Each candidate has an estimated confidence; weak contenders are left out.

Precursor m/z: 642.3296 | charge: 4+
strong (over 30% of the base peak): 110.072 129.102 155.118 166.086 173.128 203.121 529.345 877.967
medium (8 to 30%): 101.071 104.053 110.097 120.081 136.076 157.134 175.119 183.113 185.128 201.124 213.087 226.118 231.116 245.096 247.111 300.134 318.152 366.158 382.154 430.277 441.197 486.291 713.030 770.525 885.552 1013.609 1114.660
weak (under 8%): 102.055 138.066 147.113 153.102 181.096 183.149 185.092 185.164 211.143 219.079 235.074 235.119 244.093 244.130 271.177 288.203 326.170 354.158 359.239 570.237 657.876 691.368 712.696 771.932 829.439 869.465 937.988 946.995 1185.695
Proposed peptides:
1. VMSLPM[Oxidation]HPDLDEATQDKIVAALR (very strong, 98%)
Modified residues: oxidation on M6
Molecular formula: C110H184N30O36S2
Theoretical neutral mass: 2565.2931 Da
Matched intensity: 64%
Bonds covered: 16 of 22
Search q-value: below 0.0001
Organism: Bordetella bronchiseptica
Measured neutral mass: 2565.289 Da
Residues whose order the peaks leave open: V1-M2, S3-L4, P5-H7, L10-D11, K17-I18
Peak identities: 101.07: immonium Q, 102.06: immonium E, 104.05: immonium M, 110.07: immonium H, 157.13: internal-AL-CO, 173.13: internal-SL-CO, 175.12: y1, 183.11: internal-SL-H2O, 183.15: internal-LP-CO, 185.09: internal-PD-CO, 185.13: internal-AL, 201.12: internal-SL, 203.12: a2, 211.14: internal-LP, 213.09: internal-PD, 219.08: internal-MS, 231.12: b2, 235.12: internal-HP, 244.09: internal-QD, 244.13: internal-DK, 245.10: internal-PM[Oxidation], 271.18: y2-NH3, 288.20: y2, 300.13: b3-H2O, 326.17: internal-PDL, 359.24: y3, 382.15: internal-PM[Oxidation]H, 430.28: y4, 441.20: internal-PDLD, 529.35: y5, 570.24: internal-PDLDE, 657.88: y12^2+, 712.70: y19^3+, 713.03: y19^3+ 13C, 770.53: y7, 771.93: y14^2+, 829.44: y15^2+, 877.97: y16^2+, 885.55: y8, 937.99: y17-NH3^2+, 1013.61: y9, 1114.66: y10, 1185.70: y11

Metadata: Sample species: Bordetella bronchiseptica. Sample details: material: cells; medium: Stainer-Scholte medium. Digestion enzyme: trypsin. Instrument of acquisition: Q Exactive.